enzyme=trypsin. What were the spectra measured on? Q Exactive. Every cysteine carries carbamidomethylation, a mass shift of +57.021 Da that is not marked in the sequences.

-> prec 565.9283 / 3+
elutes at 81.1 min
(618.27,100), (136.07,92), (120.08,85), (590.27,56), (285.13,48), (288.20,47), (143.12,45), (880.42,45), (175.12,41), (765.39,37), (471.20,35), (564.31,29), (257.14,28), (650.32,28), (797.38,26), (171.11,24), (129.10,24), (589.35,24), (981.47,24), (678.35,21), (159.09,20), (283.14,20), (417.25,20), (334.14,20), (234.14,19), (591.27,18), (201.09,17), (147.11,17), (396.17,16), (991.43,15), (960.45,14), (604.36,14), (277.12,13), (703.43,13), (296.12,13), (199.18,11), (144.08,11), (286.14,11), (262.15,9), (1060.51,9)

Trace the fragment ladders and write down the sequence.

Converting the precursor at m/z 565.9283 (3+) to neutral mass gives 1694.763 Da.

Take water plus a proton (19.018) as the start and read the y series from the C-terminus:
y1 175.12: +156.10 = R
y2 288.20: +113.08 = L/I
y3 417.25: +129.05 = E
y4 564.31: +147.06 = F
y5 678.35: +114.04 = N
y6 765.39: +87.04 = S
y7 880.42: +115.03 = D
y8 981.47: +101.05 = T
Interval from the last y ion to the full peptide (MH+): 714.30 = a gap (residues unknown)

b series read N-terminus first; origin at a proton (1.007):
b2 285.13: +284.12 = a gap, perhaps F + H
b(n) 471.20: +186.07 = a gap, perhaps W, or A + D, or E + G
b(n) 618.27: +147.07 = F

The complement of y 981.47 lies 97.04 from b 618.27: P

What the steps support is [gap 284.12][gap 186.07]FPTDSNFELR; they leave the rest open. Any L could be I.

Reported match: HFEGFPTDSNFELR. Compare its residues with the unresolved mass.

HF accounts for the 284.12 gap (calc. 284.127).
EG accounts for the 186.07 gap (calc. 186.064).
The whole peptide comes to 1694.769 Da, against 1694.763 measured.

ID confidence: confident
Assignments: {"120.08": "imm F", "175.12": "y1", "257.14": "a2", "277.12": "internal FE", "285.13": "b2", "288.20": "y2", "334.14": "internal FEG", "396.17": "b3-H2O", "417.25": "y3", "471.20": "b4", "564.31": "y4", "590.27": "a5", "618.27": "b5", "678.35": "y5", "765.39": "y6", "880.42": "y7", "981.47": "y8", "1060.51": "y9-H2O"}